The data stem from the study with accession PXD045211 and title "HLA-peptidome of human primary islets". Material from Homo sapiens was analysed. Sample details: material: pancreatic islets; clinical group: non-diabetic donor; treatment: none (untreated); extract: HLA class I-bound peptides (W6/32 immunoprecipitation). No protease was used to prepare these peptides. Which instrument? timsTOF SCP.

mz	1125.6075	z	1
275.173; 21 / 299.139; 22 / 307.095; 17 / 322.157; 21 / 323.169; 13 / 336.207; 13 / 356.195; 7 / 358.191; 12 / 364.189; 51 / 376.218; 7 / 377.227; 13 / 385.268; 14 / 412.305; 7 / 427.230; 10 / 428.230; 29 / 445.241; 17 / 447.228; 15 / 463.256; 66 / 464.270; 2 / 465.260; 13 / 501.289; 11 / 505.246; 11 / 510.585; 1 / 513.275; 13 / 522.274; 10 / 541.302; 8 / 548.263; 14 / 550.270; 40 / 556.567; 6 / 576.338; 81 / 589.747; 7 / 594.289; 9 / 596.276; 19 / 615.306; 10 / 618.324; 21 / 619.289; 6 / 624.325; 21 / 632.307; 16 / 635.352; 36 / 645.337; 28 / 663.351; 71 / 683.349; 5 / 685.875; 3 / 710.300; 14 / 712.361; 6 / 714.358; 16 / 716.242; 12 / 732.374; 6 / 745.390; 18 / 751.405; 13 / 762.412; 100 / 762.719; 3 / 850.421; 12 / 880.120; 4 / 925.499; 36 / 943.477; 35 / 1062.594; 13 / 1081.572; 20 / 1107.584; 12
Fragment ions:
275.173  y2 +QK
376.218  y3 +T
463.256  y4 +S
576.338  y5 +L
762.412  y6 +W
925.499  y7 +Y
364.189  b3 +SLY
550.270  b4 +W
663.351  b5 +L
445.241  y4-H2O
745.390  y6-NH3
645.337  b5-H2O
732.374  b6-H2O
522.274  a4
635.352  a5
1107.584  precursor-H2O
Best hit: SLYWLSTQK
Confidence: 99%
Formula: C53H80N12O15
Precursor mass error: +12.1 ppm
Explained intensity: 53%
Bonds covered: 6 of 8
Observed mass: 1124.600 Da
Residues whose order the peaks leave open: S1-L2, Q8-K9